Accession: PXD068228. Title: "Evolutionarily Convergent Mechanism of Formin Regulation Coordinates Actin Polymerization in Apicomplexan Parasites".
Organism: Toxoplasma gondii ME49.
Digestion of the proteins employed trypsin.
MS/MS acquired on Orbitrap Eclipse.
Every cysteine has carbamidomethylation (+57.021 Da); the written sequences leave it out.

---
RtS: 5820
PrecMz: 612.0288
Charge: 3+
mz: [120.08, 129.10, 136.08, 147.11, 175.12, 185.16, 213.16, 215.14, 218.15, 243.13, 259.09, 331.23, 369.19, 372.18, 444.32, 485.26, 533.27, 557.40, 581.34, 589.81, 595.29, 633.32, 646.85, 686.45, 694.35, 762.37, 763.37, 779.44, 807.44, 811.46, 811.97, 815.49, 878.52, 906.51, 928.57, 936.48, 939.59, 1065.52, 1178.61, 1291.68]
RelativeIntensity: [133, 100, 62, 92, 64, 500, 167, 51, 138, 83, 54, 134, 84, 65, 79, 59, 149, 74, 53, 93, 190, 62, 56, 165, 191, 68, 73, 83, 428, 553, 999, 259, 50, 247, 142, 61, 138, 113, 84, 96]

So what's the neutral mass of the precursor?
Neutral mass = 3 × (m/z − 1.00728) = 1833.065 Da.

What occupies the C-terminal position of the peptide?
K = lysine.

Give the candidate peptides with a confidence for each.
{"VLPRDPEVLEELLLAK": 0.99}

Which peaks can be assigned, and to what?
* 129.10 = y1-H2O
* 147.11 = y1
* 185.16 = a2
* 213.16 = b2
* 215.14 = int LE-CO
* 218.15 = y2
* 243.13 = int LE
* 259.09 = int EE
* 331.23 = y3
* 369.19 = int PRD
* 372.18 = int LEE
* 444.32 = y4
* 485.26 = int LEEL
* 557.40 = y5
* 581.34 = b5
* 595.29 = int PRDPE
* 686.45 = y6
* 694.35 = int PRDPEV
* 779.44 = a7
* 807.44 = b7
* 811.46 = y14++
* 811.97 = y14++ isotope
* 815.49 = y7
* 878.52 = a8
* 906.51 = b8
* 928.57 = y8

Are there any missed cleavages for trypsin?
Missed after R4; count 1.

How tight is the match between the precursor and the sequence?
The m/z should be 612.0277 in theory, so the error is +1.9 ppm.